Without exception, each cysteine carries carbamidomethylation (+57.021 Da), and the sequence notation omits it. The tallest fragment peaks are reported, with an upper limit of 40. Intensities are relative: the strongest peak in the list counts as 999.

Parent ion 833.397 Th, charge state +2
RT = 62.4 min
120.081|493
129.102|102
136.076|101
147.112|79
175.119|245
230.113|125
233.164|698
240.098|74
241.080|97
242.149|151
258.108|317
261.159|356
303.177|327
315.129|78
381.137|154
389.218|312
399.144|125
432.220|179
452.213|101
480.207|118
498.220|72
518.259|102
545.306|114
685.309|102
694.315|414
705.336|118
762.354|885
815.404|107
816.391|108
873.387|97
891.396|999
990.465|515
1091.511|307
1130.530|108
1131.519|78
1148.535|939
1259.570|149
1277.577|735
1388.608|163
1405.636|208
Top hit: FLQEGTVEGCLEQR [confident]
Modifications: only the fixed ones | Explained intensity: 87% | Cleavages seen: 12 of 13 | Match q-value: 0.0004 | Protein: C2 domain-containing protein 5 (C2cd5, Q7TPS5) | Protein positions: 440-453 | Taxon: Mus musculus | Observed mass: 1664.779 Da
Annotated peaks:
891.40,y7+
1148.54,y10+
762.35,y6+
1277.58,y11+
233.16,a2+
990.47,y8+
120.08,immonium F
694.32,y12-H2O++
261.16,b2+
303.18,y2+
258.11,int QE
389.22,b3+
1091.51,y9+
175.12,y1+
1405.64,y12+
432.22,y3+
1388.61,y12-NH3+
242.15,int LQ
1259.57,y11-H2O+
230.11,int QE-CO
705.34,y5+
545.31,y4+
1130.53,y10-H2O+
518.26,b4+
873.39,y7-H2O+
315.13,int QEG
240.10,int QE-H2O

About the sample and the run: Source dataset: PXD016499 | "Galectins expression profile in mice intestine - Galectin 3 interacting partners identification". The sample is from Mus musculus. Sample details: strain: C57BL/6; material: jejunum enterocytes. Proteins were subjected to digestion with trypsin. Peptide fragmentation: HCD.